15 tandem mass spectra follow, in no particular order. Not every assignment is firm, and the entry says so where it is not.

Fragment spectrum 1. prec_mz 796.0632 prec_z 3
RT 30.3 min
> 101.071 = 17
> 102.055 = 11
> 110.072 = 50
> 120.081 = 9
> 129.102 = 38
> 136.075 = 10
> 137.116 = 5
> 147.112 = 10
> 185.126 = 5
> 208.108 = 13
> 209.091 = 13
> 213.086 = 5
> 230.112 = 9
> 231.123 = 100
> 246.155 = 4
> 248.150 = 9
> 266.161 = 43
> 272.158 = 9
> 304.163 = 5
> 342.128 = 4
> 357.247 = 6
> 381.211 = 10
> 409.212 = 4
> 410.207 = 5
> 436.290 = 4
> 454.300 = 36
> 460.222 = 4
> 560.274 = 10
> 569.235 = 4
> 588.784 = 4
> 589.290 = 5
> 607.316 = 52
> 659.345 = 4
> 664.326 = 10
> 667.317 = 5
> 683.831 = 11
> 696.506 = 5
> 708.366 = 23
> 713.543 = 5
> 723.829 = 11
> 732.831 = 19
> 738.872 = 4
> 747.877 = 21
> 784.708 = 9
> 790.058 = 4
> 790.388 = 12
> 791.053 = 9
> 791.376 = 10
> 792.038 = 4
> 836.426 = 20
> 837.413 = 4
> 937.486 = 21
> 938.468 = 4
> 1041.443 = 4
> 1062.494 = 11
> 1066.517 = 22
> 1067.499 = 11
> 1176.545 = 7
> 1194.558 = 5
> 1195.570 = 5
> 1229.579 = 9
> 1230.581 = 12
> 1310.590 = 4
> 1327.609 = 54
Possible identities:
- QPISC[+57.0215]VK[+8.0142]EEIQETQTPTHSR[+10.0083] (confidence 90%)
Ion assignments:
101.071 → a1+
102.055 → Imm-E
110.072 → Imm-H
185.126 → y1+
208.108 → b2-H2O+
209.091 → b2-NH3+
272.158 → y2+
304.163 → y5++
409.212 → y3+
410.207 → y7-NH3++
460.222 → internal-ISC[+57.0215]V
569.235 → b5-NH3+
588.784 → y10-H2O++
589.290 → y10-H2O++ isotope
607.316 → y5+
667.317 → b6-H2O+
708.366 → y6+
790.058 → parent-H2O+++
790.388 → parent-NH3+++
836.426 → y7+
937.486 → y8+
1062.494 → b9-NH3+
1066.517 → y9+
1176.545 → y10-H2O+
1194.558 → y10+
1195.570 → y10+ isotope

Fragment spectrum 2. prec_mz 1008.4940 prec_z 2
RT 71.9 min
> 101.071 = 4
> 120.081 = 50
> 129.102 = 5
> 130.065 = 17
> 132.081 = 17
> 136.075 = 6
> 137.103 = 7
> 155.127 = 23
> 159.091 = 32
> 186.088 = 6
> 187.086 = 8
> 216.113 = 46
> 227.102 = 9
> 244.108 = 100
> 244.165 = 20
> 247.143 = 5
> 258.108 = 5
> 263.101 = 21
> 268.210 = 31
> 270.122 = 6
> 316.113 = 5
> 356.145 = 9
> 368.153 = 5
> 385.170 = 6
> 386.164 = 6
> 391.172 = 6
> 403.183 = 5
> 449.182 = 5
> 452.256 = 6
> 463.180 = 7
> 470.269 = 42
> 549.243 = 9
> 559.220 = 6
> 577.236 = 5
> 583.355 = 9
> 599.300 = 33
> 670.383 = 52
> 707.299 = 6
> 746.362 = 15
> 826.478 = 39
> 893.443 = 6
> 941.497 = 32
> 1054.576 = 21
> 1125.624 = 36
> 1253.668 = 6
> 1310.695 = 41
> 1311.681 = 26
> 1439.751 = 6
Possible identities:
- GWFDAEGQALDGVSISDLK[+8.0142] (confidence 99%)
Ion assignments:
101.071 → Imm-Q
120.081 → Imm-F
155.127 → y1+
159.091 → Imm-W
186.088 → internal-GQ
216.113 → a2+
244.108 → b2+
258.108 → internal-AEG
263.101 → internal-FD
268.210 → y2+
316.113 → internal-DAE
386.164 → internal-AEGQ
391.172 → b3+
403.183 → internal-SISD
449.182 → internal-WFD
452.256 → y4-H2O+
463.180 → internal-FDAE
470.269 → y4+
549.243 → a5+
559.220 → b5-H2O+
577.236 → b5+
583.355 → y5+
670.383 → y6+
826.478 → y8+
941.497 → y9+
1054.576 → y10+
1125.624 → y11+
1253.668 → y12+
1310.695 → y13+
1439.751 → y14+

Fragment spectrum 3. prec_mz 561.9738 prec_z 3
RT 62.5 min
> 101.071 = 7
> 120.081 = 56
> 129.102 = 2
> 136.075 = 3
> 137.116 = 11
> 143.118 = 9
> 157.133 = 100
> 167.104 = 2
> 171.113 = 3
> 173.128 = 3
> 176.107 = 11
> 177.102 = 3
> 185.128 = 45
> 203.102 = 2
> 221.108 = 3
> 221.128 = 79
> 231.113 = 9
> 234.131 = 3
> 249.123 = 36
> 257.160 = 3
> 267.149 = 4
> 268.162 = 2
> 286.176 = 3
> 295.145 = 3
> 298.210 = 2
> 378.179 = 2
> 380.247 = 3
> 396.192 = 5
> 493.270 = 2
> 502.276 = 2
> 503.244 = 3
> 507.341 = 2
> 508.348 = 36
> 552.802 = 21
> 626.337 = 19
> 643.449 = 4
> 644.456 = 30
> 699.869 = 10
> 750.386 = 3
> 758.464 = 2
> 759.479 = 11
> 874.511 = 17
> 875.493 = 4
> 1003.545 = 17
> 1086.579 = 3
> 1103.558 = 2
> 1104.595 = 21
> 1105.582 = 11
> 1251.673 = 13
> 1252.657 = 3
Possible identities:
- AITFFTEDDK[+8.0142]PLLR[+10.0083] (confidence 99%)
Ion assignments:
120.081 → Imm-F
157.133 → a2+
185.128 → b2+
221.128 → internal-TF-CO
231.113 → internal-TF-H2O
249.123 → internal-TF
267.149 → internal-FF-CO
268.162 → b3-H2O+
286.176 → b3+
295.145 → internal-FF
298.210 → y2+
378.179 → internal-TFF-H2O
380.247 → y6++
396.192 → internal-TFF
493.270 → y8-H2O++
502.276 → y8++
508.348 → y4+
552.802 → y9++
626.337 → y10++
644.456 → y5+
699.869 → y11++
750.386 → b13++
759.479 → y6+
874.511 → y7+
1003.545 → y8+
1086.579 → y9-H2O+
1104.595 → y9+
1251.673 → y10+

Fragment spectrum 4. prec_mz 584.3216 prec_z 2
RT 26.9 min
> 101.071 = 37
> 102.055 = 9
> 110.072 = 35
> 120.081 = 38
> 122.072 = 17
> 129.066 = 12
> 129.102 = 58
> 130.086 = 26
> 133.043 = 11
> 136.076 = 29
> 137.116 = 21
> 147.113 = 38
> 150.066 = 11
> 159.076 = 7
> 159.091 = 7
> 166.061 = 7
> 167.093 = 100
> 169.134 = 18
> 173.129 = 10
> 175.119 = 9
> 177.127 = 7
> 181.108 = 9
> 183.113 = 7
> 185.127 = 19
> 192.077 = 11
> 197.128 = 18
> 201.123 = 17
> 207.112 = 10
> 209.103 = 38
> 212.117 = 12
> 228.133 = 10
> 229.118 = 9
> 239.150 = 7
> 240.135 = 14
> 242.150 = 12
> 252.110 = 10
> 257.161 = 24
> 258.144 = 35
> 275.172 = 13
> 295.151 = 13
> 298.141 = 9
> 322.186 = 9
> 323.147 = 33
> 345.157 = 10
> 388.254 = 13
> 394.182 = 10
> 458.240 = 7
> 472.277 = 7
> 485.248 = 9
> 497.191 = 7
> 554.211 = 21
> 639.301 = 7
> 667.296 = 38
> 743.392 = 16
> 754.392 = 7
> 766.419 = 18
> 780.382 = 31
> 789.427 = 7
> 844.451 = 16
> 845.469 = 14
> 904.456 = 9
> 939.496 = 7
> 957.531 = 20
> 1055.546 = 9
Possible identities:
- [+57.0215]-HQAC[+57.0215]LLLQK (confidence 60%)
- H[+57.0215]QAC[+57.0215]LLLQK (confidence 15%)
Same sequence; the site is what is uncertain.
Ion assignments, taking the likeliest candidate:
101.071 → Imm-Q
110.072 → Imm-H
129.102 → y1-H2O+
130.086 → y1-NH3+
133.043 → Imm-C(cam)
147.113 → y1+
167.093 → a1+
257.161 → y2-H2O+
258.144 → y2-NH3+
275.172 → y2+
295.151 → a2+
323.147 → b2+
345.157 → internal-AC[+57.0215]L
388.254 → y3+
394.182 → b3+
458.240 → internal-AC[+57.0215]LL
554.211 → b4+
639.301 → a5+
667.296 → b5+
780.382 → b6+

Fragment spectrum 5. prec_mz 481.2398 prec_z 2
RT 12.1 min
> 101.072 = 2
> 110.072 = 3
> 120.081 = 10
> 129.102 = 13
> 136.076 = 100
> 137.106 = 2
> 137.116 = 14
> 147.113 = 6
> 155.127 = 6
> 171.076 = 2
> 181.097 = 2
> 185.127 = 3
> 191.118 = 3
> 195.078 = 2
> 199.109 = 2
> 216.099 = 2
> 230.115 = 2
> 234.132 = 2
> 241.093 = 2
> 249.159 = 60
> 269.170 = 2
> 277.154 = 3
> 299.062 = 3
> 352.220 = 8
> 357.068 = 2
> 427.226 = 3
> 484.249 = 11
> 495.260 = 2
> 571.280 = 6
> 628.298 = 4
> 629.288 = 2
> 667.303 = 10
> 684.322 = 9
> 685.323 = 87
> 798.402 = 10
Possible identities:
- YLGGSGGAGGR[+10.0083] (confidence 99%)
Ion assignments:
136.076 → Imm-Y
185.127 → y1+
249.159 → a2+
277.154 → b2+
427.226 → y5+
484.249 → y6+
571.280 → y7+
628.298 → y8+
667.303 → y9-H2O+
685.323 → y9+
798.402 → y10+

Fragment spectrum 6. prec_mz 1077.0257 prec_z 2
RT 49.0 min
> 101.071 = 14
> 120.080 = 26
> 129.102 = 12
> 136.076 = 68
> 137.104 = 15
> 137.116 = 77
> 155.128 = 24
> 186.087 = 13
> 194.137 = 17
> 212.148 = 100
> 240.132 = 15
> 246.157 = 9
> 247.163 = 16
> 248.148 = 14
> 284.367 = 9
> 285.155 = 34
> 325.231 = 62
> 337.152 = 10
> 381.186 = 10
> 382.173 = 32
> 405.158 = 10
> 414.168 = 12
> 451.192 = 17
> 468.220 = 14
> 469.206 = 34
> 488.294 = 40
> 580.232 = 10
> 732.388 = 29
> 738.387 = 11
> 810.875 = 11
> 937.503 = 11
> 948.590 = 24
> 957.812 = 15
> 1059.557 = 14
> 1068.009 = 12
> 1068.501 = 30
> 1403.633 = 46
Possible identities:
- QGVNSQK[+8.0142]PC[+57.0215]FFNSYYIGK[+8.0142] (confidence 90%)
Ion assignments:
101.071 → a1+
120.080 → Imm-F
136.076 → Imm-Y
137.116 → y1-H2O+
155.128 → y1+
186.087 → b2+
194.137 → y2-H2O+
212.148 → y2+
285.155 → b3+
325.231 → y3+
381.186 → b4-H2O+
382.173 → b4-NH3+
405.158 → internal-PC[+57.0215]F
414.168 → internal-SYY
468.220 → b5-H2O+
469.206 → b5-NH3+
488.294 → y4+
732.388 → b7-H2O+
738.387 → y6+
1068.009 → parent-H2O++
1068.501 → parent-NH3++

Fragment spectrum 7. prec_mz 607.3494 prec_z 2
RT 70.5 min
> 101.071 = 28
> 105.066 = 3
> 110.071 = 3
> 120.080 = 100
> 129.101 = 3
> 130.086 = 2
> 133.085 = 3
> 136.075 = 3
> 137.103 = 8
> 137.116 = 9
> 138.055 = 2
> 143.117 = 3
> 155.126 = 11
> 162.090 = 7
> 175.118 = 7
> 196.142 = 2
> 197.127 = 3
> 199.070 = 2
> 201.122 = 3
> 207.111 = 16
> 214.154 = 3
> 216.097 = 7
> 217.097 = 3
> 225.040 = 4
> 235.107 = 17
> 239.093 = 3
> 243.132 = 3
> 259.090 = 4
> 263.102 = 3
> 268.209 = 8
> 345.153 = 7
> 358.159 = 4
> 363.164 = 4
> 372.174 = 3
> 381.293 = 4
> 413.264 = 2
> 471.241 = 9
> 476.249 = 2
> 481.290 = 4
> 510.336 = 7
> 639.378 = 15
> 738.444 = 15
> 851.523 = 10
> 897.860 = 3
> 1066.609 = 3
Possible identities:
- FSQLVEELLK[+8.0142] (confidence 99%)
Ion assignments:
101.071 → Imm-Q
120.080 → Imm-F
137.116 → y1-H2O+
155.126 → y1+
207.111 → a2+
216.097 → internal-SQ
217.097 → b2-H2O+
235.107 → b2+
243.132 → internal-EL
259.090 → internal-EE
268.209 → y2+
345.153 → b3-H2O+
358.159 → internal-VEE
363.164 → b3+
372.174 → internal-EEL
381.293 → y3+
471.241 → internal-LVEE
476.249 → b4+
481.290 → y8-H2O++
510.336 → y4+
639.378 → y5+
738.444 → y6+
851.523 → y7+
1066.609 → y9+

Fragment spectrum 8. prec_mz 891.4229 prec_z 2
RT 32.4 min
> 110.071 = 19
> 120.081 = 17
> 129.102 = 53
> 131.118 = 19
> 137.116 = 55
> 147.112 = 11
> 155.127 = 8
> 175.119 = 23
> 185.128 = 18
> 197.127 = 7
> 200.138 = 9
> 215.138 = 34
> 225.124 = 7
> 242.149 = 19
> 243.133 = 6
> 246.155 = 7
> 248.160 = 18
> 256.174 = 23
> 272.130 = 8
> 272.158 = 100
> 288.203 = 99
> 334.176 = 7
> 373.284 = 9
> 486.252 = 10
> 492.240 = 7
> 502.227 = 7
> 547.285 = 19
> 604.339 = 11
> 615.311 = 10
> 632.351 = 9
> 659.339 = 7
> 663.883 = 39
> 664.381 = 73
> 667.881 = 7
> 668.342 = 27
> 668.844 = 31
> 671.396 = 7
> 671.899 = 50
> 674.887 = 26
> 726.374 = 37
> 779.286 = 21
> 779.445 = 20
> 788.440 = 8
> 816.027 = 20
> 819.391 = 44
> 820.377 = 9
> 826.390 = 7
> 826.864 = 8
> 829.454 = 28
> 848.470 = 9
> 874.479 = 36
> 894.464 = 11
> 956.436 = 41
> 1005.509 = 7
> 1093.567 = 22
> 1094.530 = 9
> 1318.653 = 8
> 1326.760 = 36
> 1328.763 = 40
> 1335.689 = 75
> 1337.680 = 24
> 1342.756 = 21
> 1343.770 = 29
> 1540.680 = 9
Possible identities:
- LQGDANNLHGFEVDSR[+10.0083] (confidence 60%)
Ion assignments:
110.071 → Imm-H
120.081 → Imm-F
185.128 → y1+
225.124 → b2-NH3+
242.149 → b2+
272.158 → y2+
486.252 → y4+
502.227 → b10-NH3++
819.391 → y7+
826.390 → b8+
956.436 → y8+
1540.680 → y14+

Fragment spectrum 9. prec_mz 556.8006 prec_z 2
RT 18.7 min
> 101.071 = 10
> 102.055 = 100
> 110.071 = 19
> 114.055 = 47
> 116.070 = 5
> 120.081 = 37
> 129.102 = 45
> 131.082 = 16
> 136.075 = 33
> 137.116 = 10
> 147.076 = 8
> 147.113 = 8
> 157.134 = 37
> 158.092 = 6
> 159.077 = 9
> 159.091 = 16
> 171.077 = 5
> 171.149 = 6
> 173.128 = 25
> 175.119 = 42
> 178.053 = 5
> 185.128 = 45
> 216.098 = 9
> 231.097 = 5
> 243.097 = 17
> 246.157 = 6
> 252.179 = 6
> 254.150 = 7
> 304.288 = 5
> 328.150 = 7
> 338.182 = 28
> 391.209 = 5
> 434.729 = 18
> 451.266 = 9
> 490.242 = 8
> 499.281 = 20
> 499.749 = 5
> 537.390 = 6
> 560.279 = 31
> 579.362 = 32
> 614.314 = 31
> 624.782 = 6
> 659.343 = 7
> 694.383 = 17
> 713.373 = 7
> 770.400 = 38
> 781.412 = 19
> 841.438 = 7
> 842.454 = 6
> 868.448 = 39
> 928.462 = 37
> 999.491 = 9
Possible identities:
- LASAGVDTNVR[+10.0083] (confidence 99%)
Ion assignments:
157.134 → a2+
185.128 → b2+
216.098 → internal-SAG
254.150 → b3-H2O+
499.281 → b6+
614.314 → b7+
713.373 → y6+
770.400 → y7+
841.438 → y8+
928.462 → b10+
999.491 → y10+

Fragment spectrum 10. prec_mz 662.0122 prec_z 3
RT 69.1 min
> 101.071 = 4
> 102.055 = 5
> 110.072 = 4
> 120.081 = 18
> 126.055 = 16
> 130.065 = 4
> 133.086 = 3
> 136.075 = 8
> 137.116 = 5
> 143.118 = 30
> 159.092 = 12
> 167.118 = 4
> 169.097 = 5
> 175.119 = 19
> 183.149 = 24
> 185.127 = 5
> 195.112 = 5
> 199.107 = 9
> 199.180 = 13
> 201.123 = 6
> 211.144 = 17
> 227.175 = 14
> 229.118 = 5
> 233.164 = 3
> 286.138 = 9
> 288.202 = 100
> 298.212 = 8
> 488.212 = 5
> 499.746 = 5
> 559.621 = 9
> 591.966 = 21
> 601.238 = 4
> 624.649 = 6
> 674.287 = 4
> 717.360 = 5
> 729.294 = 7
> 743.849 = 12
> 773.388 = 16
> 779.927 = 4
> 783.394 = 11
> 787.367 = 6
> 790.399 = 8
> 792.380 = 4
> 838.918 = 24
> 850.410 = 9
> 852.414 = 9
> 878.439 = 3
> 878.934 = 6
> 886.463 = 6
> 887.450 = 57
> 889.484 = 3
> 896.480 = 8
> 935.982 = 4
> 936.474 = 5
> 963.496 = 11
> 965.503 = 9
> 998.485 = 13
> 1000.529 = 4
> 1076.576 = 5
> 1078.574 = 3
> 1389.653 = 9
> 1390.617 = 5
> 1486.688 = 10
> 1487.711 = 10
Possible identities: no peptide assigned

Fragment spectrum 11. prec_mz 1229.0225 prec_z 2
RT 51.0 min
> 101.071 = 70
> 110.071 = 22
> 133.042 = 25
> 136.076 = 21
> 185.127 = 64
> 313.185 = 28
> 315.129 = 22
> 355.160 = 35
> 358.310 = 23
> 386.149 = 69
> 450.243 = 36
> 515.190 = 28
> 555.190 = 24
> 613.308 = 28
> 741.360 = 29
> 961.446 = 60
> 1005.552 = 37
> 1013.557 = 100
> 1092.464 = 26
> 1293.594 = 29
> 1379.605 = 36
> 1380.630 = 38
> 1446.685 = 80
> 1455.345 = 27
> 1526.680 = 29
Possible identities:
- C[+57.0215]PQEGC[+57.0215]GAAFSSLMGYQYHQR[+10.0083] (confidence 90%)
Ion assignments:
101.071 → Imm-Q
110.071 → Imm-H
133.042 → a1+
136.076 → Imm-Y
185.127 → y1+
313.185 → y2+
315.129 → internal-QEG
355.160 → internal-PQE
386.149 → b3+
450.243 → y3+
515.190 → b4+
555.190 → b5-NH3+
613.308 → y4+
741.360 → y5+
961.446 → y7+

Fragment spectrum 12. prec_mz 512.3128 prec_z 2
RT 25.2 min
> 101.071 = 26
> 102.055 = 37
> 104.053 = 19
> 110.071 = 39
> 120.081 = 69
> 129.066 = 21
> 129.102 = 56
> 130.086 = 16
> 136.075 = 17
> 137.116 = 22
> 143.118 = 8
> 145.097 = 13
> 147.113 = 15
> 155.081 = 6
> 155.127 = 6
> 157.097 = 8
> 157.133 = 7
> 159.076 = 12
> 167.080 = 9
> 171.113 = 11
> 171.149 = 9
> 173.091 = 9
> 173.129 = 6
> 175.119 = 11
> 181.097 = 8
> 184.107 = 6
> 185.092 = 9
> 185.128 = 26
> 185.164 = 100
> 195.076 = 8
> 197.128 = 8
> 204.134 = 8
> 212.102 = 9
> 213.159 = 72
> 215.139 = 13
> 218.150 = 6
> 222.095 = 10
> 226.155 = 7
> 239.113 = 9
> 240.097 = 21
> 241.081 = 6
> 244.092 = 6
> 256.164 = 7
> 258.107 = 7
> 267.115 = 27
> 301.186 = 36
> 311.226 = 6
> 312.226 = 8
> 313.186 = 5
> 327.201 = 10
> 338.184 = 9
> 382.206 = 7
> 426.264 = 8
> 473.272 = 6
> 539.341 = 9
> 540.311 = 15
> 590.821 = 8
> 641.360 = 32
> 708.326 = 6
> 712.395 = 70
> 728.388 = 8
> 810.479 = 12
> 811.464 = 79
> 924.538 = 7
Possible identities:
- VLVATNVAAR[+10.0083] (confidence 99%)
Ion assignments:
185.128 → y1+
185.164 → a2+
213.159 → b2+
256.164 → y2+
312.226 → b3+
327.201 → y3+
426.264 → y4+
540.311 → y5+
641.360 → y6+
712.395 → y7+
811.464 → y8+
924.538 → y9+

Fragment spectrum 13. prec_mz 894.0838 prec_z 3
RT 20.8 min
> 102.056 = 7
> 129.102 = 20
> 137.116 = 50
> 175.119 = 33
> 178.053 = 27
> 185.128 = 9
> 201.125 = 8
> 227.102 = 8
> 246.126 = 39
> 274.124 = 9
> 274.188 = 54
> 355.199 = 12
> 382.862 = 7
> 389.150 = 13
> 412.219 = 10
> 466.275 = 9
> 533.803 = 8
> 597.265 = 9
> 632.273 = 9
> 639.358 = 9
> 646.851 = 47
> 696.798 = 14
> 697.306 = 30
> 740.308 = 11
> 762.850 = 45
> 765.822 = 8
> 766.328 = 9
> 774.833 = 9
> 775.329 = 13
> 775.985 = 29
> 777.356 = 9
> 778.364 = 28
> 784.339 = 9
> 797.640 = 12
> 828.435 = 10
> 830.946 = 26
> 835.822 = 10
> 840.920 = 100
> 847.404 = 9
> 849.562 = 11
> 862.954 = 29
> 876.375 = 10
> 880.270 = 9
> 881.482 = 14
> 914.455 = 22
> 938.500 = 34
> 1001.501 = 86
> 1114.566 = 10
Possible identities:
- SK[+8.0142]NEDR[+10.0083]GEEEAESSISSTSNEQLK[+8.0142] (confidence 90%)
Ion assignments:
137.116 → y1-H2O+
632.273 → b11++
696.798 → b12++
740.308 → b13++
914.455 → y8+
1001.501 → y9+
1114.566 → y10+

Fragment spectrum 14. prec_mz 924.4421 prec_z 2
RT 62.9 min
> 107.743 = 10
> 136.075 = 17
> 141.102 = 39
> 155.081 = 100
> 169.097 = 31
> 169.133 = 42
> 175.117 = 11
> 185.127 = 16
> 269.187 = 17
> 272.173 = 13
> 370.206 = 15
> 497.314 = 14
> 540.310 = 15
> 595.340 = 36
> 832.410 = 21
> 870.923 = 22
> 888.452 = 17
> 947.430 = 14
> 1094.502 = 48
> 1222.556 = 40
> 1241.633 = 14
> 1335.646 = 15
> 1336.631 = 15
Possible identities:
- DSGGPVLQFDYEAVANR[+10.0083] (confidence 99%)
Ion assignments:
136.075 → Imm-Y
185.127 → y1+
370.206 → y3+
540.310 → y5+
832.410 → y7+
947.430 → y8+
1094.502 → y9+
1222.556 → y10+
1335.646 → y11+

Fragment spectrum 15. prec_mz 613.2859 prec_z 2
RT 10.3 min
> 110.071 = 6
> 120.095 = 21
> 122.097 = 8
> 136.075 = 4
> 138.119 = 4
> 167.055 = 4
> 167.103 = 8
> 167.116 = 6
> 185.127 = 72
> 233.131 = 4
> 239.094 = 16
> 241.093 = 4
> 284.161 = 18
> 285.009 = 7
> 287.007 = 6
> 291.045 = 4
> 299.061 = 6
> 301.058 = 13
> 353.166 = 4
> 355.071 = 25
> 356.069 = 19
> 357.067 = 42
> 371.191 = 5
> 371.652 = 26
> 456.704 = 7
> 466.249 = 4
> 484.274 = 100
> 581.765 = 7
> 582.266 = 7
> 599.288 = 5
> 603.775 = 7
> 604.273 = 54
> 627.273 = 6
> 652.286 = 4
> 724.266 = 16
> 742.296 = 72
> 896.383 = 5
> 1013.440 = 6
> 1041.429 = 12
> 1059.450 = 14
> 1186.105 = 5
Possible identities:
- R[+10.0083]YC[+57.0215]HDLGER[+10.0083] (confidence 99%)
Ion assignments:
110.071 → Imm-H
136.075 → Imm-Y
167.116 → y1-H2O+
185.127 → y1+
371.191 → y3+
371.652 → b5++
456.704 → b7++
484.274 → y4+
582.266 → y5-NH3+
604.273 → parent-H2O++
627.273 → b4+
742.296 → b5+
896.383 → y7+
1041.429 → b8+
1059.450 → y8+

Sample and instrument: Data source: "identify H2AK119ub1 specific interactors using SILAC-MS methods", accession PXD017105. The sample is from Homo sapiens. Proteolytic enzyme: trypsin. The fragmentation method was HCD, and the measurements were made on Q Exactive.